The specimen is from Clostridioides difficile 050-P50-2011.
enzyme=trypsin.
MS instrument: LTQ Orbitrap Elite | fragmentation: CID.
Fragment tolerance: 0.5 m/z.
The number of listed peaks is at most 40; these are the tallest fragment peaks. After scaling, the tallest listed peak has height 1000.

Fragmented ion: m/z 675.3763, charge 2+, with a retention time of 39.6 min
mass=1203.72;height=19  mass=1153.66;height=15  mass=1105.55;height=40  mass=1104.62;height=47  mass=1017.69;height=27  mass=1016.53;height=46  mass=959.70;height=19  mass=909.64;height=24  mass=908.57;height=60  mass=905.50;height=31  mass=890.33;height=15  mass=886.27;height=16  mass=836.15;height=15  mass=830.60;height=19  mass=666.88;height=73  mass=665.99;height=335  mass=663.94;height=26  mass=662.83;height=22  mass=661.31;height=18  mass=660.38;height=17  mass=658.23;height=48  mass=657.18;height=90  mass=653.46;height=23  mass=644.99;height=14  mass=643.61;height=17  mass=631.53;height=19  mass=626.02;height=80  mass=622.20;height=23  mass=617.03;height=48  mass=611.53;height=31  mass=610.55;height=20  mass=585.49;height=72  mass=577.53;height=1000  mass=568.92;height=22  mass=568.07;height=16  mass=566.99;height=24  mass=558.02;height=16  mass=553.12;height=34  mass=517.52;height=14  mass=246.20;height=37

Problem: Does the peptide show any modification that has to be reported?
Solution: Modifications to report: none.

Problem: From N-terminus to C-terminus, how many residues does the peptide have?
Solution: The peptide is 13 residues long.

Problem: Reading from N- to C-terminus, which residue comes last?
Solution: Lysine (K)

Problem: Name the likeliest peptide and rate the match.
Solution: VPHGESGIIVDVK
Probability: 0.99
Could also be: n/a

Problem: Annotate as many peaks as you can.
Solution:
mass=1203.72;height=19 [b12]  mass=1153.66;height=15 [n/a]  mass=1105.55;height=40 [b11 isotope]  mass=1104.62;height=47 [b11]  mass=1017.69;height=27 [y10 isotope]  mass=1016.53;height=46 [y10]  mass=959.70;height=19 [n/a]  mass=909.64;height=24 [n/a]  mass=908.57;height=60 [n/a]  mass=905.50;height=31 [n/a]  mass=890.33;height=15 [n/a]  mass=886.27;height=16 [n/a]  mass=836.15;height=15 [n/a]  mass=830.60;height=19 [n/a]  mass=666.88;height=73 [n/a]  mass=665.99;height=335 [parent-H2O++]  mass=663.94;height=26 [n/a]  mass=662.83;height=22 [n/a]  mass=661.31;height=18 [n/a]  mass=660.38;height=17 [n/a]  mass=658.23;height=48 [n/a]  mass=657.18;height=90 [n/a]  mass=653.46;height=23 [n/a]  mass=644.99;height=14 [n/a]  mass=643.61;height=17 [n/a]  mass=631.53;height=19 [n/a]  mass=626.02;height=80 [y12++]  mass=622.20;height=23 [n/a]  mass=617.03;height=48 [n/a]  mass=611.53;height=31 [n/a]  mass=610.55;height=20 [n/a]  mass=585.49;height=72 [n/a]  mass=577.53;height=1000 [y11++]  mass=568.92;height=22 [n/a]  mass=568.07;height=16 [n/a]  mass=566.99;height=24 [n/a]  mass=558.02;height=16 [n/a]  mass=553.12;height=34 [n/a]  mass=517.52;height=14 [n/a]  mass=246.20;height=37 [y2]

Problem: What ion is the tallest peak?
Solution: mz=577.53; ion=y11++; description=the last 11 residues (HGESGIIVDVK), charge 2+

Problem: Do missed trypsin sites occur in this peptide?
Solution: No missed cleavages.

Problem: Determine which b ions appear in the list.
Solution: b11 and b12.